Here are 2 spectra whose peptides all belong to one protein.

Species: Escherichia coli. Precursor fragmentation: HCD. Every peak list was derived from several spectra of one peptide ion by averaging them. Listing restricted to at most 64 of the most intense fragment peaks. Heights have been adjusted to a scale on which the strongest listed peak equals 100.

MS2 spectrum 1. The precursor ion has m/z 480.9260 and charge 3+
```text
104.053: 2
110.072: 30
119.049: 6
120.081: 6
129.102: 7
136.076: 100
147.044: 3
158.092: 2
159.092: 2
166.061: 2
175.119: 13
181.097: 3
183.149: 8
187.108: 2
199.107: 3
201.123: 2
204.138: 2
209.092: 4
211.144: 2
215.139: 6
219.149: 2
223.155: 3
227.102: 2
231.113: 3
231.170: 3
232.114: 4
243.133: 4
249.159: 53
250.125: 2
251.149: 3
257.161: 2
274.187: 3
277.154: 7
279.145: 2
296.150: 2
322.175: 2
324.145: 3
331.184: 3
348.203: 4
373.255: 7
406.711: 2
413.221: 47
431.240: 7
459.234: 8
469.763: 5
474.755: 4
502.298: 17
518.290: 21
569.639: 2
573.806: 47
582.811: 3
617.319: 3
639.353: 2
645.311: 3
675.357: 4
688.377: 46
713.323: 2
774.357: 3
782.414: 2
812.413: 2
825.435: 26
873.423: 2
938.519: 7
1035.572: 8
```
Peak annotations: 175.119 y1+; 274.187 y2+; 373.255 y3+; 502.298 y4+; 688.377 y5+; 825.435 y6+; 413.221 y6++; 938.519 y7+; 469.763 y7++; 1035.572 y8+; 518.290 y8++; 582.811 y9++; 639.353 y10++; 277.154 b2+; 158.092 y1-NH3+; 257.161 y2-NH3+; 573.806 y9-H2O++; 249.159 a2+; 183.149 int(PI-CO); 199.107 int(EP-CO); 209.092 int(EP-H2O); 211.144 int(PI); 215.139 int(IE-CO); 223.155 int(IH-CO); 227.102 int(EP); 243.133 int(IE); 251.149 int(IH); 296.150 int(HW-CO); 324.145 int(HW); 348.203 int(PIH); 110.072 Imm-H; 136.076 Imm-Y; 159.092 Imm-W
Suggested sequence: YIEPIHWEVVR
Reliability: confident, 99%
Other possibilities: -

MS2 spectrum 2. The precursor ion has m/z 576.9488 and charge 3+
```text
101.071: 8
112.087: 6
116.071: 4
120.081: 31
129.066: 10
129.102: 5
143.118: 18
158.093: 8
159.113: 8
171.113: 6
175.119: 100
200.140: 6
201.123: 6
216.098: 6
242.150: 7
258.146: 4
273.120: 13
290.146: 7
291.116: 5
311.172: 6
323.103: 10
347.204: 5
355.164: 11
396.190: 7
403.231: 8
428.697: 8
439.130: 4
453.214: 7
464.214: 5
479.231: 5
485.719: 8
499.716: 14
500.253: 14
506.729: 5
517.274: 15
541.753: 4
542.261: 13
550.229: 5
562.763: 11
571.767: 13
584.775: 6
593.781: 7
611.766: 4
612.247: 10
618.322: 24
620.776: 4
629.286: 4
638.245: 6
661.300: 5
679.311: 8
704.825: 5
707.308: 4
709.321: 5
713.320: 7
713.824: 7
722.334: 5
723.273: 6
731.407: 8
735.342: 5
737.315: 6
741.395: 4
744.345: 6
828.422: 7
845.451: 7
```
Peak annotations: 175.119 y1+; 290.146 y2+; 403.231 y3+; 517.274 y4+; 618.322 y5+; 731.407 y6+; 845.451 y7+; 744.345 y13++; 129.066 b2+; 242.150 b3+; 158.093 y1-NH3+; 273.120 y2-NH3+; 828.422 y7-NH3+; 735.342 y13-H2O++; 311.172 b4-H2O+; 101.071 a2+; 143.118 int(GL-CO); 171.113 int(GL); 201.123 int(LS); 216.098 int(TN); 258.146 int(GLS); 112.087 Imm-R-NH3; 120.081 Imm-F
Suggested sequence: AGLSVDGVFNLTNIDR and a potassium ion in place of a proton (+37.956 Da), position not fixed by the fragments
Reliability: confident, 99%
Other possibilities: -

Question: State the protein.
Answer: Carbamoyl phosphate synthase large chain (carB, P00968).

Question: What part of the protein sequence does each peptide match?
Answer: YIEPIHWEVVR (65-75), AGLSVDGVFNLTNIDR (445-460).

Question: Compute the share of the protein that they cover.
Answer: 27 of its 1073 residues (3%).